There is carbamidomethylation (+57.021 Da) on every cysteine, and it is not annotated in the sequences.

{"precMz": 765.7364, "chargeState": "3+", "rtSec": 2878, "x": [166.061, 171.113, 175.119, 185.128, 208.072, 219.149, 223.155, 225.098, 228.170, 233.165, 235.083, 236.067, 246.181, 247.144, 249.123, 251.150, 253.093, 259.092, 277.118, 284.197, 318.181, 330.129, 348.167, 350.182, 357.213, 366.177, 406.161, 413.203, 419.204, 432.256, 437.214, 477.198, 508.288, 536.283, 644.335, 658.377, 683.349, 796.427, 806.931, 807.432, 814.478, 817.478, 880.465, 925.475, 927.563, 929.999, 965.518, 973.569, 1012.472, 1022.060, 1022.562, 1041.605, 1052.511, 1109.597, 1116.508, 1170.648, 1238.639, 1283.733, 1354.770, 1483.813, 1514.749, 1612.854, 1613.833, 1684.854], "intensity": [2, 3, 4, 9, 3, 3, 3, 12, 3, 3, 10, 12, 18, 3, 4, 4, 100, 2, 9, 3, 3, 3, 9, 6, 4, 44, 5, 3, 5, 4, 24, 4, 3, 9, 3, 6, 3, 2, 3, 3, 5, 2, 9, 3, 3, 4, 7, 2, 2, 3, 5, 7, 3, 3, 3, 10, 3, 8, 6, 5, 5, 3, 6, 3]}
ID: DHLAVFEEALENIRPSVEVK (99%)
Theoretical neutral mass: 2294.1907 Da
Precursor error: -1.4 ppm
Share of listed intensity explained: 85%
Bonds covered: 14 of 19
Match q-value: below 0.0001
Precursor neutral mass: 2294.187 Da
Residues the ladder does not order: D1-H2, P15-E18, V19-K20
Peak identities:
b2: 253.093
b3: 366.177
b4: 437.214
y2: 246.181
a2: 225.098
y10: 1170.648
b2-H2O: 235.083
b5: 536.283
internal FE: 277.118
y15(2+): 880.465
b3-H2O: 348.167
internal LA: 185.128
y11: 1283.733
y9: 1041.605
y17(2+): 965.518
y12: 1354.770
y6: 658.377
y7: 814.478
internal FEE: 406.161
b4-H2O: 419.204
y18(2+) 13C: 1022.562
y13: 1483.813
internal FE-CO: 249.123
y16(2+): 929.999
internal HL: 251.150
internal FEEA: 477.198
y3-H2O: 357.213
internal VF-CO: 219.149
y18(2+): 1022.060
internal LAV: 284.197
internal AVF: 318.181
internal AV: 171.113
y14(2+) 13C: 807.432
y14: 1612.854
internal PSVE: 413.203
internal VF: 247.144
y8: 927.563
y14(2+): 806.931
internal EEA: 330.129
a5: 508.288
internal HL-CO: 223.155
y2-H2O: 228.170
b6: 683.349
internal EE: 259.092
b9: 1012.472

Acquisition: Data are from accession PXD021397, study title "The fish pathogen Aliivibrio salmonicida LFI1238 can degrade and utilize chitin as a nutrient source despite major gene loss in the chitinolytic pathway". The sample material stems from Aliivibrio salmonicida LFI1238. Sample details: strain: LFI1238; medium: minimal medium with 1% beta-chitin as sole carbon source; time: mid-exponential phase. The peptides result from digestion with trypsin. Spectra from Q Exactive, fragmentation method HCD.